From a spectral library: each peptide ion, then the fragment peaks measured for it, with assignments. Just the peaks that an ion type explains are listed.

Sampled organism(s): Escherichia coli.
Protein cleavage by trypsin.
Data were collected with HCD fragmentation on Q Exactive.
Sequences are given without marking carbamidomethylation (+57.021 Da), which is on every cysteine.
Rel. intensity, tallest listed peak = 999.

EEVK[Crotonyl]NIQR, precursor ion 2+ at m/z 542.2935
101.071	84	immonium Q
102.055	104	a1
112.087	45	immonium R-NH3
158.093	103	y1-NH3
175.119	595	y1
231.098	293	a2
241.082	193	b2-H2O
259.093	267	b2
286.151	199	y2-NH3
303.178	425	y2
340.153	43	b3-H2O
363.716	108	y5^2
410.239	57	int(VK[Crotonyl]N)
416.262	222	y3
513.279	123	y4-NH3
530.305	999	y4
726.425	776	y5
825.496	385	y6
Probability correct: 99%

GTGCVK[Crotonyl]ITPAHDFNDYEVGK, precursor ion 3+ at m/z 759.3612
110.072	174	immonium H
120.081	55	immonium F
129.103	191	y1-H2O
130.087	88	y1-NH3
131.082	119	a2
133.043	104	immonium C(cam)
136.076	91	immonium Y
141.066	70	b2-H2O
147.113	141	y1
152.107	999	y3^2
159.077	136	b2
169.097	39	int(PA)
186.124	85	y2-H2O
187.108	52	y2-NH3
190.065	42	int(GC-CO)
198.087	97	b3-H2O
204.134	333	y2
215.138	49	int(IT)
218.059	145	int(GC)
282.218	127	int(K[Crotonyl]I-CO)
296.197	125	int(VK[Crotonyl])
303.203	195	y3
310.213	172	int(K[Crotonyl]I)
358.116	40	b4-H2O
376.129	52	b4
411.260	97	int(K[Crotonyl]IT)
421.184	43	int(PAHD)
432.246	46	y4
456.229	49	int(CVK[Crotonyl])
595.307	96	y5
612.271	174	y10^2
696.315	249	y12^2
746.840	191	y13^2
794.372	39	y14-H2O^2
803.386	66	y14^2
901.441	170	y15^2
950.977	60	y16^2
951.480	78	y16^2+i
971.449	71	y8
1086.475	79	y9
1223.534	46	y10
1391.620	134	y12
1492.683	60	y13
Probability correct: 99%

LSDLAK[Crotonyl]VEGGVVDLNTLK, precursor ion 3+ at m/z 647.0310
102.056	231	immonium E
129.102	249	y1-H2O
147.113	125	y1
173.129	165	a2
198.087	97	int(NT-H2O)
201.124	336	b2
214.118	88	int(GGV)
215.102	43	int(VD)
216.098	49	int(NT)
229.118	230	int(DL)
260.197	111	y2
268.166	272	int(AK[Crotonyl])
268.201	159	int(K[Crotonyl]V-CO)
286.139	95	int(VEG)
296.198	103	int(K[Crotonyl]V)
298.141	99	b3-H2O
316.149	288	b3
343.162	170	int(DLN)
348.700	83	b6^2
361.245	149	y3
367.234	114	int(AK[Crotonyl]V)
381.250	215	int(LAK[Crotonyl])
387.186	179	int(SDLA)
425.238	82	int(K[Crotonyl]VE)
429.233	85	b4
442.227	42	int(VDLN)
444.210	109	int(DLNT)
472.276	98	a5
475.286	227	y4
482.261	106	b5-H2O
500.272	208	b5
588.371	445	y5
678.384	92	b6-H2O
696.396	313	b6
703.399	898	y6
785.446	45	y7-NH3
795.458	117	b7
802.468	999	y7
958.555	151	y9
1015.581	461	y10
1038.531	84	b10
1126.603	80	y11-H2O
1144.618	227	y11
Probability correct: 99%

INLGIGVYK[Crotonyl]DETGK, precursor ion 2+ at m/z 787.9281
129.102	221	y1-H2O
130.086	85	y1-NH3
136.076	219	immonium Y
147.113	171	y1
200.139	174	a2
204.135	87	y2
211.108	166	b2-NH3
228.134	999	b2
285.156	267	int(NLG)
305.182	110	y3
341.219	116	b3
381.214	158	b4-NH3
398.241	221	b4
416.214	51	y4-H2O
434.224	97	y4
475.219	80	int(YK[Crotonyl]D)
524.254	81	y9-NH3^2
549.252	213	y5
745.372	185	y6
908.434	323	y7
1007.498	85	y8
1064.526	630	y9
1177.615	90	y10
1234.634	230	y11
1347.726	85	y12
Probability correct: 99%

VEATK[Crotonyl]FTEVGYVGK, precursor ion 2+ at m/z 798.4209
102.055	85	immonium E
120.081	193	immonium F
129.102	254	y1-H2O
130.087	96	y1-NH3
136.076	211	immonium Y
147.113	191	y1
173.092	94	int(AT)
186.124	107	y2-H2O
201.123	605	a2
204.134	670	y2
229.118	999	b2
231.114	145	int(FT-H2O)
249.123	317	int(FT)
280.166	112	int(TK[Crotonyl]-H2O)
298.176	212	int(TK[Crotonyl])
300.155	255	b3
303.203	387	y3
316.201	85	int(K[Crotonyl]F-CO)
320.161	66	int(VGY)
344.197	70	int(K[Crotonyl]F)
351.202	238	int(ATK[Crotonyl]-H2O)
369.217	97	int(ATK[Crotonyl])
383.191	84	b4-H2O
466.268	138	y4
523.288	408	y5
598.328	63	y10^2
622.356	278	y6
751.399	134	y7
852.447	472	y8
999.515	732	y9
1195.639	187	y10
1296.688	92	y11
1367.725	101	y12
1368.725	103	y12+i
Probability correct: 99%

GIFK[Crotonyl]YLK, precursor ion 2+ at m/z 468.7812
120.081	558	immonium F
129.102	163	y1-H2O
130.086	149	y1-NH3
136.076	72	immonium Y
143.118	999	a2
147.113	242	y1
171.113	108	b2
242.187	29	y2-H2O
249.159	41	int(YL-CO)
260.197	111	y2
277.154	18	int(YL)
332.197	49	int(K[Crotonyl]Y-CO)
344.197	411	int(FK[Crotonyl])
360.192	54	int(K[Crotonyl]Y)
383.730	45	y5^2
423.260	218	y3
473.280	65	int(K[Crotonyl]YL)
507.260	247	int(FK[Crotonyl]Y)
619.382	183	y4
766.450	383	y5
Probability correct: 99%